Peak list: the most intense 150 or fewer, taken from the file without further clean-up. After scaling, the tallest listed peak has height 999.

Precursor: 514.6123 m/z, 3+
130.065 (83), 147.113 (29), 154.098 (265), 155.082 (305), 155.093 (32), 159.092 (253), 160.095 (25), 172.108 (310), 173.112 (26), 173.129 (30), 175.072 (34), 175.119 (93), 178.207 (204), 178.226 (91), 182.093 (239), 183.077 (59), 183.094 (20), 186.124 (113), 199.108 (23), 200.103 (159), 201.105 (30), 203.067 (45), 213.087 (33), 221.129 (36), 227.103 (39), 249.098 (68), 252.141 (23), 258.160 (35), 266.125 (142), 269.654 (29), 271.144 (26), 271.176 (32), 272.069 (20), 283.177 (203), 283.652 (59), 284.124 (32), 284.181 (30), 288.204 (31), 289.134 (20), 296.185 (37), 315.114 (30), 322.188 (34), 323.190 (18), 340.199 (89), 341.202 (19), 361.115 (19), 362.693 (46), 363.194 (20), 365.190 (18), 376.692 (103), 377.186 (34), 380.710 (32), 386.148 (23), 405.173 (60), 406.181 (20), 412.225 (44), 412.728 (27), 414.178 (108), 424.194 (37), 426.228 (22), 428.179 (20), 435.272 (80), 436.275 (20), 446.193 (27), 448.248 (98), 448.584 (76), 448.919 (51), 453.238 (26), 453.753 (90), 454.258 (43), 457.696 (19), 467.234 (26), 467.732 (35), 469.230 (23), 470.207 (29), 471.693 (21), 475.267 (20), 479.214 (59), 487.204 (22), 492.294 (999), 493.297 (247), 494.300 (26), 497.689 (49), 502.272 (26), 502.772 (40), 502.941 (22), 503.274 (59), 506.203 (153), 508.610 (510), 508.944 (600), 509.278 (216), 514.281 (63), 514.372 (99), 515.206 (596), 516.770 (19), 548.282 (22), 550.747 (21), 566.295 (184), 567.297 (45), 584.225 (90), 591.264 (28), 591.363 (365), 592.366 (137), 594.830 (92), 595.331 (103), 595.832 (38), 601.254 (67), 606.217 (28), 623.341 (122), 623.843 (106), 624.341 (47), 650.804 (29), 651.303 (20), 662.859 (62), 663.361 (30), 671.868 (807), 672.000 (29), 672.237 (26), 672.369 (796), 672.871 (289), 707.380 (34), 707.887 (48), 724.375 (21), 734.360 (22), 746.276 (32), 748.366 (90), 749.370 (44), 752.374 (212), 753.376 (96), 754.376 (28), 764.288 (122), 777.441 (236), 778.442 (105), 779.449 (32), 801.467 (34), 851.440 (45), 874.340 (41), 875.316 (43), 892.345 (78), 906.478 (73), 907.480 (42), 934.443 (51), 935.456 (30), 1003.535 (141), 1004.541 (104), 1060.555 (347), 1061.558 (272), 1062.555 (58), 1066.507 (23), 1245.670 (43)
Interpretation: QAPGKGPEWVGFIR
Match probability: 99%
Formula: C72H108N20O18 | Monoisotopic mass: 1540.8150 Da | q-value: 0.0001 | Precursor neutral mass: 1540.815 Da
Fragment assignments: 155.082 PG internal | 159.092 imm. W | 160.095 imm. W M+1 | 172.108 a2 | 173.112 a2 M+1 | 175.119 y1 | 182.093 b2-H2O | 183.077 b2-NH3 | 183.094 b2-H2O M+1 | 186.124 GK internal | 199.108 PE-CO internal | 200.103 b2 | 201.105 b2 M+1 | 227.103 PE internal | 271.176 y2-NH3 | 283.177 PGK internal | 284.124 GPE internal | 284.181 PGK internal M+1 | 288.204 y2 | 296.185 y5²⁺ | 340.199 PGKG internal | 341.202 PGKG internal M+1 | 380.710 y6-NH3²⁺ | 435.272 y3 | 436.275 y3 M+1 | 448.248 y12³⁺ | 448.584 y12³⁺ M+1 | 448.919 y12³⁺ M+2 | 467.234 b9-H2O²⁺ | 470.207 GPEW internal | 475.267 y4-NH3 | 492.294 y4 | 493.297 y4 M+1 | 494.300 y4 M+2 | 502.272 y8²⁺ | 508.610 precursor-H2O³⁺ | 508.944 precursor-H2O³⁺ M+1 | 509.278 precursor-H2O³⁺ M+2 | 516.770 b10-H2O²⁺ | 566.295 PGKGPE internal | 567.297 PGKGPE internal M+1 | 591.363 y5 | 592.366 y5 M+1 | 594.830 y10²⁺ | 595.331 y10²⁺ M+1 | 595.832 y10²⁺ M+2 | 623.341 y11²⁺ | 623.843 y11²⁺ M+1 | 624.341 y11²⁺ M+2 | 662.859 y12-H2O²⁺ | 663.361 y12-H2O²⁺ M+1 | 671.868 y12²⁺ | 672.369 y12²⁺ M+1 | 672.871 y12²⁺ M+2 | 707.380 y13²⁺ | 707.887 y13²⁺ M+1 | 748.366 b8-NH3 | 749.370 b8-NH3 M+1 | 777.441 y6 | 778.442 y6 M+1 | 779.449 y6 M+2 | 906.478 y7 | 907.480 y7 M+1 | 934.443 b9-NH3 | 1003.535 y8 | 1004.541 y8 M+1 | 1060.555 y9 | 1061.558 y9 M+1 | 1062.555 y9 M+2 | 1245.670 y11

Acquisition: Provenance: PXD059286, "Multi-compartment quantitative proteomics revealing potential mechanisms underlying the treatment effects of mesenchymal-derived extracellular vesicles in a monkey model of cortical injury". The sample was prepared from Macaca mulatta. Conditions of this sample: material: depleted plasma; health: cortical injury of primary motor cortex; time: 14 days after injury (before second infusion). Enzyme used for proteolysis: trypsin. Run on Orbitrap Fusion Lumos, fragmented with HCD.